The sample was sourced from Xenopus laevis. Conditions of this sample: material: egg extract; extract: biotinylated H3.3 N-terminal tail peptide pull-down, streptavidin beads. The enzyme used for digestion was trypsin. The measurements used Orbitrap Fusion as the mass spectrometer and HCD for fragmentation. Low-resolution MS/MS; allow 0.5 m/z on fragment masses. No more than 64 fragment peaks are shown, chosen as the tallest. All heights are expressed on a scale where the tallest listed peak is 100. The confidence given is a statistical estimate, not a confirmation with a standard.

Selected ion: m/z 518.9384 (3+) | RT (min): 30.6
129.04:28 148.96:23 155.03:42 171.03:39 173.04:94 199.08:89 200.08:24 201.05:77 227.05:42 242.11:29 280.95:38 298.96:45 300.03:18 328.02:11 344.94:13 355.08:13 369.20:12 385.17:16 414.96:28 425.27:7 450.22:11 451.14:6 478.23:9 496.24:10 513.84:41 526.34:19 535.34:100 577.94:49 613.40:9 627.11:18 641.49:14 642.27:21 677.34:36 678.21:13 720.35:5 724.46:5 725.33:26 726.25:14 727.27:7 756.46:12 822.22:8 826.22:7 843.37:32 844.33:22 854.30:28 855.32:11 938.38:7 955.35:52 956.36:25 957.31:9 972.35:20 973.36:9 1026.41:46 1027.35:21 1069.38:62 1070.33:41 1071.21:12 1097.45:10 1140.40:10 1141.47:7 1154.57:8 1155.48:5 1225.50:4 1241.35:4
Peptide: ILSTAPESELEHTK (confidence 0.65); ILSTAPESEIEHTK (confidence 0.35)
The I/L forms fit the peaks equally well.
Neutral mass: 1553.793 Da
Annotated peaks (best match): 129.04: y1-H2O; 199.08: a2; 227.05: b2; 385.17: y3; 496.24: y4-H2O; 526.34: y9-H2O^2; 535.34: y9^2; 627.11: y5; 756.46: y6; 826.22: y7-NH3; 843.37: y7; 844.33: y7 13C; 972.35: y8; 973.36: y8 13C; 1069.38: y9; 1070.33: y9 13C; 1140.40: y10; 1141.47: y10 13C; 1241.35: y11